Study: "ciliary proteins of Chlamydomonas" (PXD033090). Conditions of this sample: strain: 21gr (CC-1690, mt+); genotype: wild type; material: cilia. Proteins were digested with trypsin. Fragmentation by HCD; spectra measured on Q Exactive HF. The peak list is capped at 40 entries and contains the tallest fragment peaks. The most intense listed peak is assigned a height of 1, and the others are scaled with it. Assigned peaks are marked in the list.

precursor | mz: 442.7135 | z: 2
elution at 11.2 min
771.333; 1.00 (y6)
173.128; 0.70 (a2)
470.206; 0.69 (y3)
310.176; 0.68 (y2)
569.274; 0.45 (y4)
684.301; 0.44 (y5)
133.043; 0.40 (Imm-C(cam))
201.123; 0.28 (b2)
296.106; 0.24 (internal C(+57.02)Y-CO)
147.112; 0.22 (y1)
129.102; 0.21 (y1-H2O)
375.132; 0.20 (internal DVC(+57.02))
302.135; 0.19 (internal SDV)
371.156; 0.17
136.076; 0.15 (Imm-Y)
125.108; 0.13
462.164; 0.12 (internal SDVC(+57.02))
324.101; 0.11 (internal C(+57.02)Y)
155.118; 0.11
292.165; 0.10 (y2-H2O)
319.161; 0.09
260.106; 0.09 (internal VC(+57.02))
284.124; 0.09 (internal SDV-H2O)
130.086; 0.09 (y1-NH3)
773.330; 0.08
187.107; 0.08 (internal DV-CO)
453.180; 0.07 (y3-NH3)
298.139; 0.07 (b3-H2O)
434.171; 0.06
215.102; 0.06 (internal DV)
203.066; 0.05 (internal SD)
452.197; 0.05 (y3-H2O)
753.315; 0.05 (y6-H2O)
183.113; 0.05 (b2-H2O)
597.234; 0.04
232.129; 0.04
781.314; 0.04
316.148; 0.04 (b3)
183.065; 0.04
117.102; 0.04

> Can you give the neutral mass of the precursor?
883.412 Da. Working: subtract the proton mass 1.00728 from the m/z, then multiply by 2.

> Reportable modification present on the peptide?
Yes, the following: carbamidomethylation on C5.

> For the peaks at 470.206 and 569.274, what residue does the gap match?
Spacing 99.068 -> valine (V), residue mass 99.068.

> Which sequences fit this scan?
1) LSDVC(+57.02)YK - 99%

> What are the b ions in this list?
b2 and b3.